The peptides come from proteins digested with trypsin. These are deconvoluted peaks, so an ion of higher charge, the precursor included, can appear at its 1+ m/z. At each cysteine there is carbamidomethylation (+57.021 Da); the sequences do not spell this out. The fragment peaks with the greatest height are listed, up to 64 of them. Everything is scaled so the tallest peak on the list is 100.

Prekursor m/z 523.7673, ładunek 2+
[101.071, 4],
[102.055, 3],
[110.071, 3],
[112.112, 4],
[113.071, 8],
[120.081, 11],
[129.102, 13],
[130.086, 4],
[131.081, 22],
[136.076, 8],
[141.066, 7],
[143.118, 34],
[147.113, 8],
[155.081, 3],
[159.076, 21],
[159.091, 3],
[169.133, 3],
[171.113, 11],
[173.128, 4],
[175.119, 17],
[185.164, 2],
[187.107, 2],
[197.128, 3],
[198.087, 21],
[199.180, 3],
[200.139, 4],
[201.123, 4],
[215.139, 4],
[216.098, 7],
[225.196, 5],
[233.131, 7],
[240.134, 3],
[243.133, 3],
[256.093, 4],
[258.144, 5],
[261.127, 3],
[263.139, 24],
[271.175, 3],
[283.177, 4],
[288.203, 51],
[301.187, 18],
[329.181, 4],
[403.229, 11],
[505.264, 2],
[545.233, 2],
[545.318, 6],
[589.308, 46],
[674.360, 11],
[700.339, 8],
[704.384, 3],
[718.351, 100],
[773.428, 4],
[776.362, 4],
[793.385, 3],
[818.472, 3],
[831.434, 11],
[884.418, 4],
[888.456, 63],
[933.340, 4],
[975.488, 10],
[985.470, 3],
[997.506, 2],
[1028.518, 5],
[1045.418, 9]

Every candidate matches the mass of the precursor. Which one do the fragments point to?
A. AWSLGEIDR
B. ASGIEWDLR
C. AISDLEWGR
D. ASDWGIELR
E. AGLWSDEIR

Best fit: B
In terms of matched b and y ions, the counts are 3 for A, 11 for B, 2 for C, 6 for D and 3 for E.

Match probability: 0.99
Peak annotations:
102.06	imm. E
131.08	a2
141.07	b2-H2O
143.12	int GI-CO
159.08	b2
159.09	imm. W
171.11	int GI
175.12	y1
198.09	b3-H2O
215.14	int IE-CO
216.10	b3
240.13	int SGI-H2O
243.13	int IE
258.14	int SGI
271.18	y2-NH3
288.20	y2
301.19	a4
329.18	b4
403.23	y3
589.31	y4
700.34	y5-H2O
718.35	y5
831.43	y6
888.46	y7
975.49	y8